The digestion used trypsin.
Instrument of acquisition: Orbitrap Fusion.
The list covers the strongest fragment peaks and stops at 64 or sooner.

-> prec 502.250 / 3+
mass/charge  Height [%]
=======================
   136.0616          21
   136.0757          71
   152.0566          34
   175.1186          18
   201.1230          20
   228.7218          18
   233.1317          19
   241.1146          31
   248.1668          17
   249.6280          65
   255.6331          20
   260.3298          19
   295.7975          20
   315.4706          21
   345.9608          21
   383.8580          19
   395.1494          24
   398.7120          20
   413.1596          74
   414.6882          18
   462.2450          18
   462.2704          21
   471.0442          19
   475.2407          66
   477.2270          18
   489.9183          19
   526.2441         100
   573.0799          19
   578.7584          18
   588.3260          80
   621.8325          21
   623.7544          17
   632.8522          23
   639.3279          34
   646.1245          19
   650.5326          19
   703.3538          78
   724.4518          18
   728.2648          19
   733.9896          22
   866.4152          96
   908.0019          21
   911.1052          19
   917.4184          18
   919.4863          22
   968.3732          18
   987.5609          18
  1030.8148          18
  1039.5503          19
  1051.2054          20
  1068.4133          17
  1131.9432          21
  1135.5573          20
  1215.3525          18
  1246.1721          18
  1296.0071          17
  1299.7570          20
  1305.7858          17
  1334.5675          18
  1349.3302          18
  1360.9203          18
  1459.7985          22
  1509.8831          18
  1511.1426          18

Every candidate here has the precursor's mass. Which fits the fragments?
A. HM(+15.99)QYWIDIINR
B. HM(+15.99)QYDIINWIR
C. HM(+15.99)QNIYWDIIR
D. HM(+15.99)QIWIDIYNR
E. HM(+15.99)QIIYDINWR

HM(+15.99)QIIYDINWR (E).

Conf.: 99%
Assignments: b_4 526.2441 | y_6 866.4152 | y_4 588.3260 | y_5 703.3538 | b_3 413.1596 | Y immonium 136.0757 | y_3 475.2407 | b_5 639.3279 | b_3-H2O 395.1494 | b_4-CH4SO 462.2450 | y_1 175.1186 | b_7 917.4184